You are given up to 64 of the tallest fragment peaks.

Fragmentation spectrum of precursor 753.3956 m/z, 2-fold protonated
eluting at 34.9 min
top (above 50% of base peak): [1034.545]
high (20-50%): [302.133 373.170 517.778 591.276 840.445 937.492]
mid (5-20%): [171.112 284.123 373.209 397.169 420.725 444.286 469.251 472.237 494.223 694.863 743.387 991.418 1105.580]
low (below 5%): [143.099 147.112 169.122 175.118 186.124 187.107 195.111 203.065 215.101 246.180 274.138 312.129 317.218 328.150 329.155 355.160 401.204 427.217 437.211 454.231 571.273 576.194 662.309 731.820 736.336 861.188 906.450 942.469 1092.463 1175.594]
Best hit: VSDVAPPPPSDPTVK
Estimated probability: 0.99
Competing matches: none
Modified residues: none
Chemical formula: C67H108N16O23
Calculated mass: 1504.7773 Da
Backbone bonds with an ion: 10 of 14
Residues whose order the peaks leave open: V1-S2, P9-D11, P12-T13
Ion assignments: 147.11 y1+; 246.18 y2+; 444.29 y4+; 743.39 y7+; 840.45 y8+; 420.73 y8++; 937.49 y9+; 469.25 y9++; 1034.55 y10+; 517.78 y10++; 1105.58 y11+; 187.11 b2+; 302.13 b3+; 401.20 b4+; 472.24 b5+; 284.12 b3-H2O+; 454.23 b5-H2O+; 274.14 a3+; 373.21 a4+; 171.11 internal-VA; 195.11 internal-PP; 203.07 internal-SD; 215.10 internal-DV; 373.17 internal-SDVA; 397.17 internal-PPSD; 494.22 internal-PPPSD; 591.28 internal-PPPPSD

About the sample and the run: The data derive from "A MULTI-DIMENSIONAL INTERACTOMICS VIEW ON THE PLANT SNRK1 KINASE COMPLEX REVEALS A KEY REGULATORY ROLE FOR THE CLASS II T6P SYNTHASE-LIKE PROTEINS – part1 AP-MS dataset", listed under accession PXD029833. The sample comes from Arabidopsis thaliana. For digestion, trypsin was used.